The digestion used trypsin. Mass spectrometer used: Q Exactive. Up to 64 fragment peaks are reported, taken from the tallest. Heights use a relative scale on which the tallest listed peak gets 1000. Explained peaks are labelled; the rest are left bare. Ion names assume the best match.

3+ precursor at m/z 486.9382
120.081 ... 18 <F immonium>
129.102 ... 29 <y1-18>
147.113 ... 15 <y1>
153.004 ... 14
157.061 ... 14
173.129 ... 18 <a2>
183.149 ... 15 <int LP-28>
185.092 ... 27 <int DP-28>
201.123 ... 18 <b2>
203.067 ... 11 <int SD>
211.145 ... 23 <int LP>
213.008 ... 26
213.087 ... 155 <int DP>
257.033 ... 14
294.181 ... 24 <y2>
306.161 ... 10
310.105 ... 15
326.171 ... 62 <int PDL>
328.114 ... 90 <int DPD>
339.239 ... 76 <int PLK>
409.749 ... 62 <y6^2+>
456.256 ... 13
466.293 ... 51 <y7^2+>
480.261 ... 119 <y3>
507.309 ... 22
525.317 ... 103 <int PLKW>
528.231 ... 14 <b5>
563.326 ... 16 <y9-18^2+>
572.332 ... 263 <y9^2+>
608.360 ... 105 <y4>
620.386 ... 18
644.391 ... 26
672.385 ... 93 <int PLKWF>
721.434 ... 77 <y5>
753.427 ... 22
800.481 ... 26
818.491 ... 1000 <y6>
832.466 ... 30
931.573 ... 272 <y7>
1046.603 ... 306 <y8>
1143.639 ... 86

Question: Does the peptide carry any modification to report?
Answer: No reportable modification.

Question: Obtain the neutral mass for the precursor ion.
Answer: A neutral mass of 1457.793 Da follows from (m/z − 1.00728) × 3.

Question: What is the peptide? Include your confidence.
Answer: ISDPDLPLKWFK
Estimated confidence: 99%